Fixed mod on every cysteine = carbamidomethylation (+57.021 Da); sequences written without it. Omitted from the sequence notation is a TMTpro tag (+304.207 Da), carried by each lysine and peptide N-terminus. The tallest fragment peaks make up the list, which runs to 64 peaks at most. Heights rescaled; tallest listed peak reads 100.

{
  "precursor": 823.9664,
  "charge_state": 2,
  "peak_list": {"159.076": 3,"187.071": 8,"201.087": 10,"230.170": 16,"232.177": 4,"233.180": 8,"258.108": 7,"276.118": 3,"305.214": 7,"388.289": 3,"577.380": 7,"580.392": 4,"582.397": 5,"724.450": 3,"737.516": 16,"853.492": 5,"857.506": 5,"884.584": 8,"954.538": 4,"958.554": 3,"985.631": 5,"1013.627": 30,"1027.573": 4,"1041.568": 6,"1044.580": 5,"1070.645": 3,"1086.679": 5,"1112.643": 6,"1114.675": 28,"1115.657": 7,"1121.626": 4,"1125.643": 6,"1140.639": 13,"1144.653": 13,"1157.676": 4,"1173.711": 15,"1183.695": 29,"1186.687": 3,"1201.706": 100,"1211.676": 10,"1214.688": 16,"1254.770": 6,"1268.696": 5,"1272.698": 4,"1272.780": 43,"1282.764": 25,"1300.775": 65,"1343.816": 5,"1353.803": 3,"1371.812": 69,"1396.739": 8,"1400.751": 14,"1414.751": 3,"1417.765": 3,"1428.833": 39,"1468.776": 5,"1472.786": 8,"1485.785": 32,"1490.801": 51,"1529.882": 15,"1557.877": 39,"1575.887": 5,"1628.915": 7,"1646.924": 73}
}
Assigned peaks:
- y3 +GQ[+0.9840]A, 276.118
- b1 +K, 737.516
- b2 +F, 884.584
- b3 +E, 1013.627
- b4 +T, 1114.675
- b5 +S, 1201.706
- b6 +V, 1300.775
- b7 +A, 1371.812
- b8 +G, 1428.833
- b9 +Q[+0.9840], 1557.877
- y2-H2O, 201.087
- y3-H2O, 258.108
- b5-H2O, 1183.695
- b6-H2O, 1282.764
- b7-H2O, 1353.803
- a3, 985.631
- a4, 1086.679
- a5, 1173.711
- a6, 1272.780
- a7, 1343.816
- a9, 1529.882
- precursor, 1646.924
- int(GQ[+0.9840]-CO), 159.076
- int(GQ[+0.9840]), 187.071
- tag ion, 305.214
Sequence: KFETSVAGQ[+0.9840]A
Est. probability: 0.99
Other possibilities: none
Modifications: deamidation on Q9 | Error: +0.6 ppm | Matched intensity: 67% | Bonds covered: 9 of 9 | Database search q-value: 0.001 | Source protein: Troponin I, cardiac muscle (TNNI3, A0A9F2WJI2) | Organism: Python bivittatus | Observed mass: 1645.918 Da

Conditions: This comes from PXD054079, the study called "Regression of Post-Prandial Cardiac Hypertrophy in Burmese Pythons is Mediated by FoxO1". organism=Python bivittatus. Conditions of this sample: material: heart ventricle tissue; mixed: pooled feeding timepoints (TMT multiplex). Digested with trypsin. Instrument used: Q Exactive HF-X. The software merged each recognised isotope cluster into one peak at charge 1.